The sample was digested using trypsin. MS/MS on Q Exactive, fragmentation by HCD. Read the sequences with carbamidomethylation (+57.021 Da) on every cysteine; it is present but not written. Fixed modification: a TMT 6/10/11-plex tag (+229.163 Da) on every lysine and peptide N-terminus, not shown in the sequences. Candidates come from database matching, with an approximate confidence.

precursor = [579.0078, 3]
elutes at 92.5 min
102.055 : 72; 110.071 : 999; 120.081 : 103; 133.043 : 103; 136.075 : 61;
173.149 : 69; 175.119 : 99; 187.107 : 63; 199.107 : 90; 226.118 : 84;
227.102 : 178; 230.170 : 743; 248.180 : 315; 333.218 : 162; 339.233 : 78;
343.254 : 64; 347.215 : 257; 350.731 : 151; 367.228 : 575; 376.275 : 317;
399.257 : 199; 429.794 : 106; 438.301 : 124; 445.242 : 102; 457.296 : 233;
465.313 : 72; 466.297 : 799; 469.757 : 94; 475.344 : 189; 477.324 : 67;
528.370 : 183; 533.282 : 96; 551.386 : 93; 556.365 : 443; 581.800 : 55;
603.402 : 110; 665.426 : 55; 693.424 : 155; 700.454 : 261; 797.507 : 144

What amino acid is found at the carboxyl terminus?
It is lysine (K).

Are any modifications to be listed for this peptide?
No.

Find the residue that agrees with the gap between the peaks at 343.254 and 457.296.
It works out to 114.042, which fits asparagine (N) (residue mass 114.043).

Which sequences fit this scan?
LNVHMNPPQVK
How sure: near certain

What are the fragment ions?
y1 376.275
y2 475.344
y3 603.402
y4 700.454
y4++ 350.731
y5 797.507
y5++ 399.257
b1 343.254
b2 457.296
b3 556.365
b4 693.424
b4++ 347.215
b6++ 469.757
a3 528.370
a4 665.426
int(PQ) 226.118
imm. H 110.071
tag ion 230.170

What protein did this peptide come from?
Signal transducer and activator of transcription 5A (Stat5a, P42230), residues 360 to 370; it is shared, with other genes numbering 1.

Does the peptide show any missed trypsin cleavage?
No, none.

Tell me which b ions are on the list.
b1, b2, b3, b4 and b6.